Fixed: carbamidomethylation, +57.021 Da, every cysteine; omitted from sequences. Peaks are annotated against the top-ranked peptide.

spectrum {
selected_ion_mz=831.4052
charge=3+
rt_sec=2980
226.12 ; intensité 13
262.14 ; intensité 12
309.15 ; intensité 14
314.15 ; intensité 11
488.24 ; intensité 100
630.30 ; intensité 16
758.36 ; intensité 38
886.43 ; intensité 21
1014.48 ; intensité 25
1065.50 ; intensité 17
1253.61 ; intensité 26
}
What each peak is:
262.14	y2
488.24	y4
630.30	y6
758.36	y8
886.43	y10
1014.48	y12
1253.61	y15
314.15	b4
226.12	internal-APG
Best candidate: GGQAATTSAPAPGATPAAGAGAGAAAPEDK (0.90)
PTMs: none; Formula: C103H166N32O40; Calculated mass: 2491.1939 Da; Intensity explained: 89%; Bonds covered: 8 of 29; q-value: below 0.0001; Species: Chlamydomonas reinhardtii; Precursor neutral mass: 2491.194 Da

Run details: Organism of origin: Chlamydomonas reinhardtii. Sample conditions: material: soluble secretome of mating gametes; extract: SDS-PAGE gel slice, tryptic digest. Enzyme: trypsin. Instrument: Orbitrap Fusion.